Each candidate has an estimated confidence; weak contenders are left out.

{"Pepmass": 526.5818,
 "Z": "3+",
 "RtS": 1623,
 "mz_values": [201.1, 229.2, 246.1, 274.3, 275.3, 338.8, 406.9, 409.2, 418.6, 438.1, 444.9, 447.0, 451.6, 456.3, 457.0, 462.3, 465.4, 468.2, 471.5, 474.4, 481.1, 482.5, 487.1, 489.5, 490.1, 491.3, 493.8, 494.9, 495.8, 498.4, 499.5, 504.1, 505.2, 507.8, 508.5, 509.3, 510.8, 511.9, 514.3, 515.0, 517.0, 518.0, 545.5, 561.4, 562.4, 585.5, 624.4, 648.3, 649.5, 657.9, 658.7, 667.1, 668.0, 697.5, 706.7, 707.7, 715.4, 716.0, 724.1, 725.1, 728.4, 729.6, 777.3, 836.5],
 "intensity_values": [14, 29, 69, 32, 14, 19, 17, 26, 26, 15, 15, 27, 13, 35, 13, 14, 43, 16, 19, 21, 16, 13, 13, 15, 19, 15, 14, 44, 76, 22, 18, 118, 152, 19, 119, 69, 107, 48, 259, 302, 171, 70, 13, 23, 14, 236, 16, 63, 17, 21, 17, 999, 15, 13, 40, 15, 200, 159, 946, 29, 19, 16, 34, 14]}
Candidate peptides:
  MNYYNTDKSNLSK (99%)
Formula: C67H104N18O24S | Monoisotopic mass: 1576.7192 Da | Precursor error: +2.8 ppm | Backbone bonds with an ion: 5 of 12 | Order not shown by the fragments: T6-K13
Identified fragments: b2 = 246.1, b3 = 409.2, y8^2 = 447.0, y9^2 = 504.1, y10^2 = 585.5, y11^2 = 667.1, y12^2 = 724.1

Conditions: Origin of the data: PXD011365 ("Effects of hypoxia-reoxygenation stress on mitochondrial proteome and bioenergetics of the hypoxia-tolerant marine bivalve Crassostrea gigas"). Source organism: Magallana gigas. Proteins were proteolysed with trypsin. Fragmentation = CID. Fragment tolerance: 0.5 m/z.